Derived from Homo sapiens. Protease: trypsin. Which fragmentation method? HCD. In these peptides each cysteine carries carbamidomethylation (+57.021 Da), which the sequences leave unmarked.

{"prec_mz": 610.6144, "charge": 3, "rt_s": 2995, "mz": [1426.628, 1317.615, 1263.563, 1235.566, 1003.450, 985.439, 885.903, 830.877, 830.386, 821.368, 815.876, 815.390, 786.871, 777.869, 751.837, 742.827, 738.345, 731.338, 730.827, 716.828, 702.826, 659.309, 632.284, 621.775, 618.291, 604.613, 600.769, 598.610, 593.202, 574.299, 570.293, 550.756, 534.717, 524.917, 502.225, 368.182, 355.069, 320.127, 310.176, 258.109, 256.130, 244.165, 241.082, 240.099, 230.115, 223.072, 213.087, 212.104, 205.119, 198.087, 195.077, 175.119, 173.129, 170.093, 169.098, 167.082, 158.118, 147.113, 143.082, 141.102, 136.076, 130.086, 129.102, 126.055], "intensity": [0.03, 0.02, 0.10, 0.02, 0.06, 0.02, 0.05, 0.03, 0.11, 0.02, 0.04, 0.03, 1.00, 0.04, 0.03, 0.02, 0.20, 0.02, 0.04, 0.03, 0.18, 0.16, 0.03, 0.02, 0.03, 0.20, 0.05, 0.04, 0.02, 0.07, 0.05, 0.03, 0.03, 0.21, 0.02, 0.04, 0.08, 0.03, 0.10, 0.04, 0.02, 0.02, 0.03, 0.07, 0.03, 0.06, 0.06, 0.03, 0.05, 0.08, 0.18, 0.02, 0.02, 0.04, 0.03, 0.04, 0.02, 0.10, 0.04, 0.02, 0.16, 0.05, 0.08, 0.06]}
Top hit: [+42.0106]-QSPASPERDYSPYYK, probability 0.99
Mods: acetylation on the N-terminus; Molecular formula: C82H116N20O28; Cleavages seen: 8 of 14; Source protein: Keratin, type I cytoskeletal 13 (KRT13, P13646); Residues: 143-157; Taxon: Homo sapiens; Precursor neutral mass: 1828.821 Da; Stretches of unproven order: P6-S11, P12-Y13
Ion assignments: y1 at 147.113 | y2 at 310.176 | y4 at 570.293 | y10 at 1317.615 | y10^2 at 659.309 | y11^2 at 702.826 | y12^2 at 738.345 | y13^2 at 786.871 | y13^3 at 524.917 | y14^2 at 830.386 | b2 at 258.109 | y1-H2O at 129.102 | y1-NH3 at 130.086 | y13-H2O^2 at 777.869 | b2-H2O at 240.099 | b2-NH3 at 241.082 | b11-H2O^2 at 621.775 | b13-H2O^2 at 751.837 | a1 at 143.082 | a2 at 230.115 | parent-H2O^3 at 604.613 | internal PA-CO at 141.102 | internal PA at 169.098 | internal SPA at 256.130 | imm Y at 136.076